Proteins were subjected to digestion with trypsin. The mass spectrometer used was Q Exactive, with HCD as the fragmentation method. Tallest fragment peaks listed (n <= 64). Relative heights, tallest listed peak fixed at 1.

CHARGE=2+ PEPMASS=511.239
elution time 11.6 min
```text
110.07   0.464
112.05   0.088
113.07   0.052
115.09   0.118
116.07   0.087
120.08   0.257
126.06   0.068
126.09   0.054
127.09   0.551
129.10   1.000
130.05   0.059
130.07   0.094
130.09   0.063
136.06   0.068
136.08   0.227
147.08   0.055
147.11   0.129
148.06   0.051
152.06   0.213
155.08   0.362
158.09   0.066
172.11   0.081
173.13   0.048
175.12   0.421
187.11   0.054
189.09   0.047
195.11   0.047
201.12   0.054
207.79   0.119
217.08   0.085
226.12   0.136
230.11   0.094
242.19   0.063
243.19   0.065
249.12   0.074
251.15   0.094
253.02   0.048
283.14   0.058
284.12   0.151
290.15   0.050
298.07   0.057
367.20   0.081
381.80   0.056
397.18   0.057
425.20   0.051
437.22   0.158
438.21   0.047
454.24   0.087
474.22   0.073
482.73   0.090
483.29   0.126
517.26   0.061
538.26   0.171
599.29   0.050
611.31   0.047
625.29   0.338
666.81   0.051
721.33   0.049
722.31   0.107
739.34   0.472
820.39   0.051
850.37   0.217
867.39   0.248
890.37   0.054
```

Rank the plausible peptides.
GPQNSTFDR - very strong, 99%

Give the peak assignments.
- Imm-F, 120.08
- a2+, 127.09
- b2+, 155.08
- y1-NH3+, 158.09
- y1+, 175.12
- internal-ST, 189.09
- internal-PQ, 226.12
- internal-TF, 249.12
- b3+, 283.14
- y2+, 290.15
- b4+, 397.18
- y7-H2O++, 425.20
- y3+, 437.22
- y8-NH3++, 474.22
- y8++, 482.73
- y4+, 538.26
- y5+, 625.29
- y6-H2O+, 721.33
- y6-NH3+, 722.31
- y6+, 739.34
- y7-NH3+, 850.37
- y7+, 867.39